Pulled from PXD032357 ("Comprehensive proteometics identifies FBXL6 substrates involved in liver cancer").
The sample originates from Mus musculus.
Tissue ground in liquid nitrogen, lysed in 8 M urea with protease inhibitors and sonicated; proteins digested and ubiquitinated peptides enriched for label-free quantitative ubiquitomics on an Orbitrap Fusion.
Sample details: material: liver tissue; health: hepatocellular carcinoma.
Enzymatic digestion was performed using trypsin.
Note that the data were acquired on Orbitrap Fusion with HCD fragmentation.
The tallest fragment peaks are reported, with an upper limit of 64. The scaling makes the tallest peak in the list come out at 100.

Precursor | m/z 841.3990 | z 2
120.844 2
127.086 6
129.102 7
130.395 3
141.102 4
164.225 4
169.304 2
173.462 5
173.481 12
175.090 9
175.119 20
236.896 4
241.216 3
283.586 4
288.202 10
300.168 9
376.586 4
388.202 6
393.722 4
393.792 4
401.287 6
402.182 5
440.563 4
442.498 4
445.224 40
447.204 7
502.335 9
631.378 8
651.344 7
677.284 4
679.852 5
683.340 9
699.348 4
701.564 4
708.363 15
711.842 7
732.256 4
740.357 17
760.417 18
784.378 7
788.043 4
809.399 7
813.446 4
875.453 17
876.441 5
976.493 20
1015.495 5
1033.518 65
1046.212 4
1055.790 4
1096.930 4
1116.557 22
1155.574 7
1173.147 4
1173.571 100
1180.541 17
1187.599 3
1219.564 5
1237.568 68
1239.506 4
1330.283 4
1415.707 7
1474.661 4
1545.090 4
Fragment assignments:
- y1, 175.119
- y2, 288.202
- y3, 401.287
- y4, 502.335
- y5, 631.378
- y6, 760.417
- y7, 875.453
- y8, 976.493
- y9, 1033.518
- y10, 1180.541
- y11, 1237.568
- y12^2+, 740.357
- b3, 445.224
- y9-H2O, 1015.495
- y10-CH4SO, 1116.557
- y11-CH4SO, 1173.571
- y11-H2O, 1219.564
- y12-CH4SO, 1415.707
- y12-CH4SO^2+, 708.363
- a2, 175.090
- precursor-CH4SO^2+, 809.399
- int. K(gg)G, 300.168
- int. K(gg)GM(ox), 447.204
Peptide call: AMK(gg)GM(ox)GTDEETLIR
Probability correct: 99%
Molecular formula: C67H116N20O26S2 | Bonds covered: 12 of 13 | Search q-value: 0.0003 | Protein's organism: Mus musculus | Observed mass: 1680.783 Da | Order not shown by the fragments: A1-M2